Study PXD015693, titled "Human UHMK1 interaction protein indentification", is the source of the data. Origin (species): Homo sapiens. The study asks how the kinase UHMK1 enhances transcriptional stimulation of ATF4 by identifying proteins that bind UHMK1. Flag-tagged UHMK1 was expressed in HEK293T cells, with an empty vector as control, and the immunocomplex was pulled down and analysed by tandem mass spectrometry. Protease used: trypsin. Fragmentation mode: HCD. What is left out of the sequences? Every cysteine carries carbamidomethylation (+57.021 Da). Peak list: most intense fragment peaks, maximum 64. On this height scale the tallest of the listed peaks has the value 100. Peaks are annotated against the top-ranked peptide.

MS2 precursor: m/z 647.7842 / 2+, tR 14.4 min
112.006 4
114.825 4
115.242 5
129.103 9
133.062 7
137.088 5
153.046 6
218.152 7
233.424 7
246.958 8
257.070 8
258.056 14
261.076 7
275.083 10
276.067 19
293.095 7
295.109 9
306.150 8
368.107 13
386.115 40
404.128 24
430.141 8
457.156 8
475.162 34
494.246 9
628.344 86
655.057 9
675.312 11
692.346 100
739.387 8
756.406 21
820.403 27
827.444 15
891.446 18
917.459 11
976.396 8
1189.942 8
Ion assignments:
258.06 → b2-H2O
276.07 → b2
386.12 → b3-H2O
404.13 → b3
457.16 → b4-H2O
475.16 → b4
494.25 → y4
628.34 → y6-CH4SO
675.31 → y6-NH3
692.35 → y6
756.41 → y7-CH4SO
820.40 → y7
827.44 → y8-CH4SO
891.45 → y8
Best match: (fo)-SCQAQPTTM(ox)AR (prob. 85%); else none of these (prob. 15%)
Calculated monoisotopic mass: 1293.5442 Da
Mass error: +7.5 ppm
Bond coverage: 5 of 10
From protein: Kappa-casein (CSN3, P02668)
Position in protein: 108-118
Order not fixed by the main ion series: S1-C2, P6-T7, T8-R11